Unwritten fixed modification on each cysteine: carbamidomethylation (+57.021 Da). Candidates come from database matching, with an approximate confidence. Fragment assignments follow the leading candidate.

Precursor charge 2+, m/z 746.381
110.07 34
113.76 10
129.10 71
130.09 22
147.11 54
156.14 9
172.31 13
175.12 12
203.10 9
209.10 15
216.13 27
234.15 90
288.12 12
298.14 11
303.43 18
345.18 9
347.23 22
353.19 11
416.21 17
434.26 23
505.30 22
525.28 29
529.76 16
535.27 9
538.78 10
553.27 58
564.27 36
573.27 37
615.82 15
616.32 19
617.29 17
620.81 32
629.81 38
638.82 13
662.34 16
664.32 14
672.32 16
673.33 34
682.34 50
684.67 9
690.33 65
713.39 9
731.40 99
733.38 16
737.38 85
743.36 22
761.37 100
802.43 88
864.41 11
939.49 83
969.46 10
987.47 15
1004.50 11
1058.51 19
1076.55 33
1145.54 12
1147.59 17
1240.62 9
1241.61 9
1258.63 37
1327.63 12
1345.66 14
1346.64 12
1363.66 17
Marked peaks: [(110.07, "immonium H"), (129.10, "y1-H2O"), (130.09, "y1-NH3"), (147.11, "y1"), (209.10, "int. AH"), (216.13, "b2"), (234.15, "y2"), (288.12, "int. SEA"), (298.14, "int. APE"), (345.18, "b3"), (347.23, "y3"), (416.21, "b4"), (434.26, "y4"), (505.30, "y5"), (525.28, "a5"), (529.76, "b10++"), (535.27, "b5-H2O"), (538.78, "y10++"), (553.27, "b5"), (564.27, "b11-H2O++"), (573.27, "b11++"), (620.81, "b12-H2O++"), (629.81, "b12++"), (638.82, "y12++"), (662.34, "a6"), (664.32, "b13-H2O++"), (672.32, "b6-H2O"), (673.33, "b13++"), (682.34, "y13++"), (690.33, "b6"), (713.39, "y7-H2O"), (731.40, "y7"), (733.38, "a7"), (737.38, "parent-H2O++"), (743.36, "b7-H2O"), (761.37, "b7"), (802.43, "y8"), (939.49, "y9"), (969.46, "b9-H2O"), (987.47, "b9"), (1058.51, "b10"), (1076.55, "y10"), (1145.54, "b11"), (1147.59, "y11"), (1240.62, "b12-H2O"), (1241.61, "b12-H2O M+1"), (1258.63, "b12"), (1345.66, "b13"), (1346.64, "y13-NH3"), (1363.66, "y13")]
Assignment: KSEAHHAPEASLSK
Probability correct: 99%
PTMs: none | Molecular formula: C63H102N20O22 | Share of listed intensity explained: 90% | Measured neutral mass: 1490.747 Da | Residues the ladder does not order: P8-E9

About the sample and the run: The peptides result from digestion with trypsin. Spectra from Q Exactive HF-X.